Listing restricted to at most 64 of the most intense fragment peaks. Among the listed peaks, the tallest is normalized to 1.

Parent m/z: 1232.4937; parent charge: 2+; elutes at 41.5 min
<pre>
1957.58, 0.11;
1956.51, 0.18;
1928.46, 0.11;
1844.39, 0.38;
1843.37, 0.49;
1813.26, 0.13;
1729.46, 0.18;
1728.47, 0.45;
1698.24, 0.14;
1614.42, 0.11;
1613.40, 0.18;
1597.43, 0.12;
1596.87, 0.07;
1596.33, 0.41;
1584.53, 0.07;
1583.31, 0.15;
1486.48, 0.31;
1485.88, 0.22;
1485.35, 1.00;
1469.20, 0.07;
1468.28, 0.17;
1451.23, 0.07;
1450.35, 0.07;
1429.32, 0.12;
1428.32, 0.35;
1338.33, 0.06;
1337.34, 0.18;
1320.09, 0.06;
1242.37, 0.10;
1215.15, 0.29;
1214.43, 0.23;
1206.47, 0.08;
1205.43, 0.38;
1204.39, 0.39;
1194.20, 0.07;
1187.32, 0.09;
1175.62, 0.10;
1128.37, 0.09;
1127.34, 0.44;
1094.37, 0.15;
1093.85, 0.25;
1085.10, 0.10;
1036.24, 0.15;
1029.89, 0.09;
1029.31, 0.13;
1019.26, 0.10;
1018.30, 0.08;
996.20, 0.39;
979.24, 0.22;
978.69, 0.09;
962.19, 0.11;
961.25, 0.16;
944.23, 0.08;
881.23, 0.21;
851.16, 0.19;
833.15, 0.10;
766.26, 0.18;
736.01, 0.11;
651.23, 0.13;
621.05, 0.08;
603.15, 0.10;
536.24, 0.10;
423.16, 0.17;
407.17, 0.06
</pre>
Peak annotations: y3 +FEK 423.16; y4 +L 536.24; y5 +D 651.23; y6 +D 766.26; y7 +D 881.23; y8 +D 996.20; y9 +M 1127.34; y10 +D 1242.37; y11 +W 1428.32; y12 +G 1485.35; y13 +Q 1613.40; y14 +D 1728.47; y15 +D 1843.37; y16 +L 1956.51; y16^2+ 978.69; y17^2+ +T 1029.31; y18^2+ +E 1093.85; y19^2+ +Y 1175.62; b3 +NYE 407.17; b5 +TL 621.05; b6 +D 736.01; b7 +D 851.16; b8 +Q 979.24; b9 +G 1036.24; b11 +WD 1337.34; b13 +MD 1583.31; b14 +D 1698.24; b15 +D 1813.26; b16 +D 1928.46; y13-NH3 1596.33; b5-H2O 603.15; b7-H2O 833.15; b8-H2O 961.25; b9-H2O 1018.30; b9-NH3 1019.26; b10-H2O 1204.39; b11-NH3 1320.09; b12-H2O 1450.35; b12-NH3 1451.23; a10 1194.20; b12 or y12-NH3 1468.28; y9 isotope 1128.37; b11 isotope 1338.33; y11 isotope 1429.32; y13 isotope 1614.42; y14 isotope 1729.46; y15 isotope 1844.39; y16 isotope 1957.58
Putative IDs:
1. NYETLDDQGWDMDDDDLFEK - firm
Molecular formula: C105H146N24O43S | Theoretical neutral mass: 2462.9696 Da | Mass error: +1.3 ppm | Backbone bonds with an ion: 17 of 19 | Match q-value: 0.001 | Source protein: Ferredoxin (fdx, P00216) | Peptide ends: one end was not made by the enzyme

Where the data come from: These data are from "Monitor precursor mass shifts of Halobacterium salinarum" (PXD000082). Species in the dataset: Halobacterium salinarum and Homo sapiens. The peptides result from digestion with trypsin. The measurements used LTQ Orbitrap as the mass spectrometer and CID for fragmentation. Fragment masses are of low resolution, good to about 0.5 m/z.